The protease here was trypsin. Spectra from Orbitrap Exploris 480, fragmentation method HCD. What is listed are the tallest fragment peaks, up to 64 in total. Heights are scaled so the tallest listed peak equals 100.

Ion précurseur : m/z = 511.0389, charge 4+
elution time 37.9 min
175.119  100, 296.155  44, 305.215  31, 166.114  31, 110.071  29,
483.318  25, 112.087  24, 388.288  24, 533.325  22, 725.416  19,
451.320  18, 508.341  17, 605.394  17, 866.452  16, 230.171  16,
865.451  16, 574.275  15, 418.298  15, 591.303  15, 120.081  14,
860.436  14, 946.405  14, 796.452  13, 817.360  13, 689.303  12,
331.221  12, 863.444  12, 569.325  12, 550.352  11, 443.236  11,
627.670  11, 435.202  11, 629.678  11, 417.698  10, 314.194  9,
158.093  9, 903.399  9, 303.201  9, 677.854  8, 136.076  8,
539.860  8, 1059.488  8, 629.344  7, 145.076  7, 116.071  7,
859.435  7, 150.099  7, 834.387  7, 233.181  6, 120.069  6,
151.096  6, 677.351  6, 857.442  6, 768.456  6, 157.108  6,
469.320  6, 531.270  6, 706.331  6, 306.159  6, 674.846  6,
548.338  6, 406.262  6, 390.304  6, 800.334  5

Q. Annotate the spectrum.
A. [(175.119, "y1"), (296.155, "y4(2+)"), (305.215, "cleaved tag"), (166.114, "y2(2+)"), (483.318, "b3(2+)"), (112.087, "immonium R-NH3"), (533.325, "b2"), (574.275, "y4-NH3"), (418.298, "b1"), (591.303, "y4"), (946.405, "y7-NH3"), (817.360, "y6-NH3"), (689.303, "y5-NH3"), (331.221, "y2"), (443.236, "y3-NH3"), (417.698, "y6(2+)"), (314.194, "y2-NH3"), (158.093, "y1-NH3"), (539.860, "b4(2+)"), (1059.488, "y8-NH3"), (834.387, "y6"), (157.108, "y1-H2O"), (706.331, "y5"), (548.338, "internal DK[+304.2071]"), (390.304, "a1")]

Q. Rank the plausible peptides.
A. [+304.2071]-IDK[+304.2071]LEQDMERR (prob. 0.99)

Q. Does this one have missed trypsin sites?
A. 2, on the C-terminal side of K3 and R10.